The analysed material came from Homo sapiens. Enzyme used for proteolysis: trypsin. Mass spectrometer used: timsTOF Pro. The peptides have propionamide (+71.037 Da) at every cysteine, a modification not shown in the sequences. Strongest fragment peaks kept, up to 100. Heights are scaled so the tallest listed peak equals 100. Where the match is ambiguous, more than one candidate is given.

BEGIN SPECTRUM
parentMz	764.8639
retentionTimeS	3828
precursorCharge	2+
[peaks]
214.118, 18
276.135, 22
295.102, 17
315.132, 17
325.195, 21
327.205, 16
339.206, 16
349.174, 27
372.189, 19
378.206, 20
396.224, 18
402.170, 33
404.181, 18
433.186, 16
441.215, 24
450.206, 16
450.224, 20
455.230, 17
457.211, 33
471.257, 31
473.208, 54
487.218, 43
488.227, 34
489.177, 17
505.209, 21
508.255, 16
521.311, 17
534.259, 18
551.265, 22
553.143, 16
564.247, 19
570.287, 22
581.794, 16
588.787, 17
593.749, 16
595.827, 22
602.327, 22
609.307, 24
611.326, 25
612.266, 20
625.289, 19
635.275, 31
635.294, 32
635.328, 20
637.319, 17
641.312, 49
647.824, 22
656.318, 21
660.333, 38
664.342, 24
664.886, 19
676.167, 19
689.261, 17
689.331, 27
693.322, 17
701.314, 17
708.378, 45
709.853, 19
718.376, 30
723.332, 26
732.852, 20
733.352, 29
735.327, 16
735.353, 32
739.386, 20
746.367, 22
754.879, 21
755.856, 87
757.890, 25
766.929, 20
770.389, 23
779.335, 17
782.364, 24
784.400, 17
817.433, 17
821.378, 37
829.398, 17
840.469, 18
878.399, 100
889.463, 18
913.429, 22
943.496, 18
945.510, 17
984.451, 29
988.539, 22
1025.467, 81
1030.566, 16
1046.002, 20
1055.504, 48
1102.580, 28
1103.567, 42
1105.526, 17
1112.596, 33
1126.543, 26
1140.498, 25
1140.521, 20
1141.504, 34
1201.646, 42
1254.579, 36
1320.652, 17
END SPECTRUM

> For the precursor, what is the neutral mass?
With 1.00728 as the proton mass, (m/z − 1.00728) × 2 = 1527.713 Da.

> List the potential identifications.
1) QFLDFGSVNACEK, confident

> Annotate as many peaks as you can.
878.399 → y8
755.856 → p-18(2+)
1025.467 → y9
487.218 → b4-17
821.378 → y7
1141.504 → y10 iso1
635.275 → y5
1140.498 → y10
276.135 → b2
372.189 → b3-17
450.206 → y3

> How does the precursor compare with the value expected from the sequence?
Against the calculated m/z of 764.8587, the error is +6.8 ppm.

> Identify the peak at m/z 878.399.
Peak at m/z 878.399, assigned y8: the last 8 residues (GSVNACEK), charge 1+.